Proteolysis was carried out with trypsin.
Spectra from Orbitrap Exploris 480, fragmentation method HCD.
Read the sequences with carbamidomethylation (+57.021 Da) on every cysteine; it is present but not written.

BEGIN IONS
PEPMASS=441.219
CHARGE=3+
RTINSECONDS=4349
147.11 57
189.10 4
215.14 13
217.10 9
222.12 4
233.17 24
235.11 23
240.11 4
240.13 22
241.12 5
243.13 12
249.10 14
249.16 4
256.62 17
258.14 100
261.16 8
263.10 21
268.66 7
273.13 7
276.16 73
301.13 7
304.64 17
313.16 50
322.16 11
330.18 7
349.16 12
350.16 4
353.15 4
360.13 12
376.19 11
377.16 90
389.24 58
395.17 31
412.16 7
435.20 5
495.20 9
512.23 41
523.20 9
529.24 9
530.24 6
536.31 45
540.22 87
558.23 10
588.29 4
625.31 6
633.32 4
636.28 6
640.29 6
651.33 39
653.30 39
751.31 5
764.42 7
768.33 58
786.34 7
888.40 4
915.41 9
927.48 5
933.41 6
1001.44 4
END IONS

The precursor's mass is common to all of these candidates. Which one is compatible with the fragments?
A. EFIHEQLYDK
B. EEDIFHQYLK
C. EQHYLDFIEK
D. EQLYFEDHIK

Which one? C, EQHYLDFIEK. Number of matched b and y ions: 1 for A, 1 for B, 12 for C and 1 for D.

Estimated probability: 99%
Annotated peaks: 147.11 = y1, 215.14 = IE-CO internal, 233.17 = FI-CO internal, 235.11 = DF-CO internal, 243.13 = IE internal, 258.14 = y2-H2O, 261.16 = FI internal, 263.10 = DF internal, 268.66 = y4++, 273.13 = HY-CO internal, 276.16 = y2, 301.13 = HY internal, 376.19 = LDF internal, 377.16 = b3-H2O, 389.24 = y3, 395.17 = b3, 529.24 = HYLD internal, 530.24 = a4, 536.31 = y4, 540.22 = b4-H2O, 558.23 = b4, 588.29 = y9-NH3++, 633.32 = y5-H2O, 651.33 = y5, 653.30 = b5-H2O, 764.42 = y6, 768.33 = b6-H2O, 786.34 = b6, 927.48 = y7, 933.41 = b7